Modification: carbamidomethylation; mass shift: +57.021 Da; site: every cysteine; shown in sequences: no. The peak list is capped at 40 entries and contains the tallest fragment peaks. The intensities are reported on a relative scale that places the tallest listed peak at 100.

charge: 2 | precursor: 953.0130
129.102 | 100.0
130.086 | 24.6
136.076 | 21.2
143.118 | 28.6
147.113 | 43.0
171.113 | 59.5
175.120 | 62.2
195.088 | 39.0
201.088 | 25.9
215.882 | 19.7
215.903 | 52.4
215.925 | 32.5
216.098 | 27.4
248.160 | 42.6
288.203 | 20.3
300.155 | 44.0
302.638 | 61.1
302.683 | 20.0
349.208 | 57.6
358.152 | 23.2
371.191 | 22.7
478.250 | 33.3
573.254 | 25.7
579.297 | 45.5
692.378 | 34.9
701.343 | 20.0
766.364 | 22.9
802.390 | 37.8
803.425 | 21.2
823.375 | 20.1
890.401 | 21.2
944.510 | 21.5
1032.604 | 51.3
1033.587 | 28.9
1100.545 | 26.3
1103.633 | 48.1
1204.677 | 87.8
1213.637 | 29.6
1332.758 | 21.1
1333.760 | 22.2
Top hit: VAEASDKTAGGLILTETTK (very strong)
Modified residues: none; Chemical formula: C81H141N21O31; Mass error: +0.6 ppm; Share of listed intensity explained: 67%; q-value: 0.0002; Precursor neutral mass: 1904.011 Da; Order taken from the database: V1-A2, S5-D6, G10-L12
Fragment matches: 129.102: y1-H2O, 130.086: y1-NH3, 143.118: a2, 147.113: y1, 171.113: b2, 201.088: int AE, 248.160: y2, 300.155: b3, 349.208: y3, 371.191: b4, 478.250: y4, 573.254: b6, 579.297: y5, 692.378: y6, 701.343: b7, 802.390: b8, 803.425: y16++, 944.510: precursor-NH3++, 1032.604: y10, 1100.545: b12, 1103.633: y11, 1204.677: y12, 1213.637: b13, 1332.758: y13, 1333.760: y13 isotope

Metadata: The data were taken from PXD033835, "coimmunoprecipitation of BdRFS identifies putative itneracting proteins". Organism: Brachypodium distachyon. Co-IP eluates run briefly on 12.5% SDS-PAGE, excised as single band, reduced, alkylated, in-gel trypsin digested; nanoLC on C18 PepMap 25 cm, 30 min gradient; Q Exactive HF-X top-15 DDA with HCD. Sample details: material: leaf; health: healthy; extract: co-immunoprecipitation eluate, in-gel trypsin digest. The protease used was trypsin. Precursor fragmentation: HCD.